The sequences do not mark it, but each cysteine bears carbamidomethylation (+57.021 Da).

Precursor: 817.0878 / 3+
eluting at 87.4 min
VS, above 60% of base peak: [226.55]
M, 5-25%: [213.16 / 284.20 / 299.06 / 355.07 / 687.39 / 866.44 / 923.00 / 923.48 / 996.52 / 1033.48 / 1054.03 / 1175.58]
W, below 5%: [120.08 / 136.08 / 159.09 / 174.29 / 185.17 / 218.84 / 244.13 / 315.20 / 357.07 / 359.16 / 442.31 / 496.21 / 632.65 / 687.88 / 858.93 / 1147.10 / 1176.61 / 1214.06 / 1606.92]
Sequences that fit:
#1 VGSVDFLQDDSRGNPVLAYLQR	0.90
Modifications: none
Molecular formula: C107H169N31O35
Calculated mass: 2448.2397 Da
Mass error: +0.7 ppm
Cleavages seen: 8 of 21
Order not shown by the fragments: Q8-D10, S11-R22
Annotated peaks:
120.08  imm F
136.08  imm Y
244.13  b3
284.20  int. VLA
359.16  int. GSVD
687.39  y12^2
866.44  y15^2
923.00  y16^2
996.52  y17^2
1054.03  y18^2
1147.10  y20^2
1175.58  y21^2

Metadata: The sample was prepared from Fomitopsis pinicola. Proteins were digested with trypsin. The instrument was Orbitrap Exploris 480.